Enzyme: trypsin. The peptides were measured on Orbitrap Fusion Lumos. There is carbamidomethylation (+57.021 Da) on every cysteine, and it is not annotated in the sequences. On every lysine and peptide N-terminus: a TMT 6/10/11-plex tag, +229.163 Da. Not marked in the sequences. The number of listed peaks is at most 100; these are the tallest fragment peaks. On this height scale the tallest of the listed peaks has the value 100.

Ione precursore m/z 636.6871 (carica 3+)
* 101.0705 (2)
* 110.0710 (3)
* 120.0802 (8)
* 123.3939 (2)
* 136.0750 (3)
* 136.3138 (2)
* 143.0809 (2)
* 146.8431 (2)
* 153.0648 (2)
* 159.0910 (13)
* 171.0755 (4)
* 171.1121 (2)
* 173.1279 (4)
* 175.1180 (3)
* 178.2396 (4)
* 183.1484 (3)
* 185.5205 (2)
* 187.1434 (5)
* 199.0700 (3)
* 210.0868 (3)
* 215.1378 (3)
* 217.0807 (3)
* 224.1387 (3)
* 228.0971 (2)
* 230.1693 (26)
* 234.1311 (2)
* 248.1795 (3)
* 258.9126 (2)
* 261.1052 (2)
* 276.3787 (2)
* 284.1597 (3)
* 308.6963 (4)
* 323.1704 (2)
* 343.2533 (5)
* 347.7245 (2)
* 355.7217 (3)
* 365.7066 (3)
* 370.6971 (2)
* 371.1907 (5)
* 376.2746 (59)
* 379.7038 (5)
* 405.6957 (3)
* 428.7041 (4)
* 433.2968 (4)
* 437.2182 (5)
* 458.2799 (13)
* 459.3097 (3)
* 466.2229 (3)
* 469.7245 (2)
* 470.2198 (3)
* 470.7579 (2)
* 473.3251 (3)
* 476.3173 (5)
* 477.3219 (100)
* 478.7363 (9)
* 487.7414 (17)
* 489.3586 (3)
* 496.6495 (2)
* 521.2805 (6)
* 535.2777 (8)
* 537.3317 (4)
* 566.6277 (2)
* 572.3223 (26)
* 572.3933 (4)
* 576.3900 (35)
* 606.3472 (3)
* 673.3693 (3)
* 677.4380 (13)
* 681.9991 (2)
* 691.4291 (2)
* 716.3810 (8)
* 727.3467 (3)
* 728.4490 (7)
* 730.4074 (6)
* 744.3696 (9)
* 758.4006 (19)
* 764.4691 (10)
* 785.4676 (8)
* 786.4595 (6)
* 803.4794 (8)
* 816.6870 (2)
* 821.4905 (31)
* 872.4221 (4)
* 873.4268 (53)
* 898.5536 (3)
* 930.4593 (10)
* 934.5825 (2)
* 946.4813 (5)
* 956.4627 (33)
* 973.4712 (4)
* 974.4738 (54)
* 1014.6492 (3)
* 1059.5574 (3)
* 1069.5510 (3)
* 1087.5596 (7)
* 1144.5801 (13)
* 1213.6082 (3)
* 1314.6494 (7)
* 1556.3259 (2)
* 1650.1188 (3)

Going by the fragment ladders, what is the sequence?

The 3+ precursor ion, m/z 636.6871, has neutral mass 1907.039 Da.

y series, reading in from the C-terminus, initial value water plus a proton (19.018):
y1 376.2746: +357.2568 = K(+229.16)
y2 477.3219: +101.0473 = T
y3 576.3900: +99.0681 = V
y4 677.4380: +101.0480 = T
y5 764.4691: +87.0311 = S
y6 821.4905: +57.0214 = G
y7 934.5825: +113.0920 = L/I
Going from the last y ion to the whole peptide (MH+): 973.46 = an unresolved gap

b-ion ladder, read starting at the N-terminus, from a single proton (1.007):
b1 343.2533: +342.2460 = L/I with the terminal +229.16
b2 458.2799: +115.0266 = D
b3 572.3223: +114.0424 = N
b4 758.4006: +186.0783 = W
b5 873.4268: +115.0262 = D
b6 974.4738: +101.0470 = T
b7 1087.5596: +113.0858 = L/I
b8 1144.5801: +57.0205 = G

Sequence matched: LDNWDTLGSTVTK (theoretical mass 1907.041 Da). The steps do not tell L from I, so the letters chosen there are not shown by the ladders.

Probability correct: 99%
Fragment assignments: 376.2746 is y1 +K, 477.3219 is y2 +T, 576.3900 is y3 +V, 677.4380 is y4 +T, 764.4691 is y5 +S, 821.4905 is y6 +G, 934.5825 is y7 +L, 343.2533 is b1 +L, 458.2799 is b2 +D, 572.3223 is b3 +N, 758.4006 is b4 +W, 873.4268 is b5 +D, 974.4738 is b6 +T, 1087.5596 is b7 +L, 1144.5801 is b8 +G, 459.3097 is y2-H2O, 803.4794 is y6-H2O, 956.4627 is b6-H2O, 1069.5510 is b7-H2O, 1213.6082 is b9-H2O, 1314.6494 is b10-H2O, 730.4074 is a4, 946.4813 is a6, 1059.5574 is a7, 171.1121 is int(LG), 187.1434 is int(TL-CO), 199.0700 is int(DT-H2O), 215.1378 is int(TL), 217.0807 is int(DT), 159.0910 is imm. W, 230.1693 is cleaved tag